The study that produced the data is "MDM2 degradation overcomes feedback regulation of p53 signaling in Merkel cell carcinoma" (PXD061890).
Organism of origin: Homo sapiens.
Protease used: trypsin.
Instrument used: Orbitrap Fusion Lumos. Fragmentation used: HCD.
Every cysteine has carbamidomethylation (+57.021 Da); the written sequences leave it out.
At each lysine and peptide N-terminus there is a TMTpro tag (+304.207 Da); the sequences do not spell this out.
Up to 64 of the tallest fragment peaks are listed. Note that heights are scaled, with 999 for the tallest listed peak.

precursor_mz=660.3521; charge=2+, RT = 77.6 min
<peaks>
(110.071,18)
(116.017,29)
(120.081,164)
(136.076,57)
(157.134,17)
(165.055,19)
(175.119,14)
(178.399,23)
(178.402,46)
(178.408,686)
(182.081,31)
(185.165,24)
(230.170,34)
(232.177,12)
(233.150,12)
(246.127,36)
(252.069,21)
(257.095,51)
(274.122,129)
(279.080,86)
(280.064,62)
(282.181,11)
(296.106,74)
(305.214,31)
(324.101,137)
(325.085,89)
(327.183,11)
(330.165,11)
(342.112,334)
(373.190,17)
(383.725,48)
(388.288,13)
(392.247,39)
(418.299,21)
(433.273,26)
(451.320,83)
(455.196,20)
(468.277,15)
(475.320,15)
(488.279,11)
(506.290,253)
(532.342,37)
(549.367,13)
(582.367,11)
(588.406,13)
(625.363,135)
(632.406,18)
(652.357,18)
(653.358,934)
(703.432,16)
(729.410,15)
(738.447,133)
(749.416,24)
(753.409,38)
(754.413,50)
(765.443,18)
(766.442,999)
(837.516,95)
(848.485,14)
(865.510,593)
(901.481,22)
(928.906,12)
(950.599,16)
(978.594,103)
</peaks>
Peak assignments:
b4 766.44
b3 653.36
b5 865.51
y2 342.11
b2 506.29
Imm-F 120.08
y2-H2O 324.10
a3 625.36
a4 738.45
LC internal 274.12
b6 978.59
a5 837.52
Imm-Y 136.08
b1 392.25
LC-CO internal 246.13
y1 182.08
whole tag 305.21
b4-NH3 749.42
y3 455.20
VLC internal 373.19
a6 950.60
b5-NH3 848.49
b2-H2O 488.28
Suggested sequence: SNFLVLCY [high, 99%]
Modified residues: only the fixed ones | Elemental formula: C55[13C]7H95N11[15N]2O16S | Monoisotopic mass: 1318.6916 Da | Precursor error: -1.5 ppm | Bonds covered: 7 of 7 | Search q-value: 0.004 | Source protein: Prolyl endopeptidase (PREP, P48147) | Location: 346-353 | Residues the ladder does not order: none